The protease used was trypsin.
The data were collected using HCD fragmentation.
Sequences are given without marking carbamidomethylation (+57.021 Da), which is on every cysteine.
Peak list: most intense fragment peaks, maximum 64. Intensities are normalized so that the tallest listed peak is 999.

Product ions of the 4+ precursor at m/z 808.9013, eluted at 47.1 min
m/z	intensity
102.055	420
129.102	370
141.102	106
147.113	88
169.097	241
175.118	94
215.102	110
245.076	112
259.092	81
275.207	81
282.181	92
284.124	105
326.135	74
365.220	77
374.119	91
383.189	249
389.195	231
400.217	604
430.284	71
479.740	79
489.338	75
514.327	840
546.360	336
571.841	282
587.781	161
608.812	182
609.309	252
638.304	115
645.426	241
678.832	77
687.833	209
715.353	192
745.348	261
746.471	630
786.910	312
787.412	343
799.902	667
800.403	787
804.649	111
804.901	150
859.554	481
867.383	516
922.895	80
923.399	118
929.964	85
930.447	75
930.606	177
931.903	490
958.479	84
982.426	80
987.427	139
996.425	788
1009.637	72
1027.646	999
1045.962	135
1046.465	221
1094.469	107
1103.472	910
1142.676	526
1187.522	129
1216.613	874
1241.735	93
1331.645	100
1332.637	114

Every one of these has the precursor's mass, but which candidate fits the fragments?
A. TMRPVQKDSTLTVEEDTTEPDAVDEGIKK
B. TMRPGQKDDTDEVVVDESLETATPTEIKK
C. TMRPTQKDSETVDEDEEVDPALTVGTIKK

Selected: C, TMRPTQKDSETVDEDEEVDPALTVGTIKK.

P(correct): 0.99
Labelled peaks: y10 (1027.65) | b19^2 (1103.47) | y10^2 (514.33) | b17^2 (996.43) | y7 (746.47) | y11 (1142.68) | b15^2 (867.38) | b16^2 (931.90) | y8 (859.55) | imm(E) (102.06) | y1-H2O (129.10) | y5 (546.36) | y11^2 (571.84) | b13^2 (745.35) | internal VDPA (383.19) | y6 (645.43) | internal PA (169.10) | b3 (389.20) | b18^2 iso1 (1046.47) | b12^2 (687.83) | b6 (715.35) | b10^2 (587.78) | p-NH3^4 iso1 (804.90) | b17-H2O^2 (987.43) | b18^2 (1045.96) | b21^2 (1187.52) | b16-NH3^2 (923.40) | b11^2 (638.30) | internal DE (245.08) | p-NH3^4 (804.65) | internal VD (215.10) | b19-H2O^2 (1094.47) | internal PA-CO (141.10) | internal DPA (284.12) | y12 (1241.74) | internal PAL (282.18) | internal EDE (374.12) | y1 (147.11) | y17^2 (929.96) | b8 (958.48) | y2 (275.21) | internal EE (259.09) | b16-H2O^2 (922.90) | b8^2 (479.74) | b12-H2O^2 (678.83) | y4 (489.34) | y10-H2O (1009.64) | y8^2 (430.28)